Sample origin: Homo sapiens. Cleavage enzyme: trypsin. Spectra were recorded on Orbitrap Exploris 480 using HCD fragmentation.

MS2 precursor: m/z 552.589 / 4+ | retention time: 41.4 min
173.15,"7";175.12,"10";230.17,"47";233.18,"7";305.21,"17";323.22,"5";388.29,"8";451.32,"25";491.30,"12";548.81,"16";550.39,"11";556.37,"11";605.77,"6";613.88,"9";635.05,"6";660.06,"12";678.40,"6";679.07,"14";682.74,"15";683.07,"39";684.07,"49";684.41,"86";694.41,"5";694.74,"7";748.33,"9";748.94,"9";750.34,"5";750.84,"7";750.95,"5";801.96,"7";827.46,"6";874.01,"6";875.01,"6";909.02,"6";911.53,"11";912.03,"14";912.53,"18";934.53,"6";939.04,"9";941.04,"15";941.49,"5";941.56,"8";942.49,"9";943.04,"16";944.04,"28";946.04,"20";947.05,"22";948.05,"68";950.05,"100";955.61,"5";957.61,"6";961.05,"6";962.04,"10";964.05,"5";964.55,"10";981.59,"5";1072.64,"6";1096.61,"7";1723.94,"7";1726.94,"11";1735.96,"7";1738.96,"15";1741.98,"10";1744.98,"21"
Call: (tmtpro)-K(tmtpro)EDDEK(tmtpro)VK(tmtpro)
Assignment confidence: fairly confident
Modified residues: a TMTpro tag on the N-terminus, a TMTpro tag on K1, a TMTpro tag on K6 and a TMTpro tag on K8; Chemical formula: C73[13C]28H171N15[15N]8O29; Calculated mass: 2206.3315 Da; From protein: Leiomodin-1 (LMOD1, P29536); Protein's organism: Homo sapiens
Peak identities:
cleaved tag	305.21
y1+	451.32
b3++	491.30
b4++	548.81
y2+	550.39
y4++	556.37
y5++	613.88
b3-NH3+	964.55
b3+	981.59
b4+	1096.61